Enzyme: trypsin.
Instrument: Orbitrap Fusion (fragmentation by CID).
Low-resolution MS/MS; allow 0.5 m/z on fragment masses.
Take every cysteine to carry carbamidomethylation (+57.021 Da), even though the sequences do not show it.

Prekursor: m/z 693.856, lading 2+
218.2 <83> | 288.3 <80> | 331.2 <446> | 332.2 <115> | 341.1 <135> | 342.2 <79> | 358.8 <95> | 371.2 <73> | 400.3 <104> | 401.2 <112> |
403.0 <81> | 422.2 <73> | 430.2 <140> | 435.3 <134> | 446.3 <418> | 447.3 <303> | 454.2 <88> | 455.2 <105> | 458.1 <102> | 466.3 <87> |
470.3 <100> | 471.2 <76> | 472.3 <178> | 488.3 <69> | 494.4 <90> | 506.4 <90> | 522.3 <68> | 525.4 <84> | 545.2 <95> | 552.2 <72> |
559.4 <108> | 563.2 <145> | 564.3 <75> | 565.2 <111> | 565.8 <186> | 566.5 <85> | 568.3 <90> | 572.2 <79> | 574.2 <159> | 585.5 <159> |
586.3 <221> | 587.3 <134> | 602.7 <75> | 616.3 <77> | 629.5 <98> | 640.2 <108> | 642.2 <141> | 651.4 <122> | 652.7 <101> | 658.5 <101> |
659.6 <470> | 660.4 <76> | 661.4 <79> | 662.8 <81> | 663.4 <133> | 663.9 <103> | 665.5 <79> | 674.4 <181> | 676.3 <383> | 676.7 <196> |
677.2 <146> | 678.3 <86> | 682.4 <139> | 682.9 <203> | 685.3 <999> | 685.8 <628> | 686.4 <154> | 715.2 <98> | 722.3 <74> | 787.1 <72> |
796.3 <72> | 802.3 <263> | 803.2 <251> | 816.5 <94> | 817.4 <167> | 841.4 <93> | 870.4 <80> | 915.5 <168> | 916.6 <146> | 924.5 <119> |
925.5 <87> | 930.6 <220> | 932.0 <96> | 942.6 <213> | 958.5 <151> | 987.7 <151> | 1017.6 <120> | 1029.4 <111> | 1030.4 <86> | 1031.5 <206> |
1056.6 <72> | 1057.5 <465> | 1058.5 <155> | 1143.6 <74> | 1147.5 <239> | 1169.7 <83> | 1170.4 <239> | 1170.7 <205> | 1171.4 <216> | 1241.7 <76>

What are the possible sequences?
LSEAAIENIDPSK
Confidence in the match: 99%
Alternatives: none found

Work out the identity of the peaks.
- 685.8: p-NH3++
- 1057.5: y10
- 331.2: y3
- 446.3: y4
- 802.3: y7
- 472.3: b5
- 915.5: y8
- 1058.5: y10 isotope
- 924.5: b9-NH3
- 401.2: b4
- 559.4: y5
- 454.2: b5-H2O
- 925.5: b9-NH3 isotope
- 1056.6: b10

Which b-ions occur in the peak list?
b4, b5 and b10.

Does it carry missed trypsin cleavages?
It has none.

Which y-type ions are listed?
y3, y4, y5, y7, y8 and y10.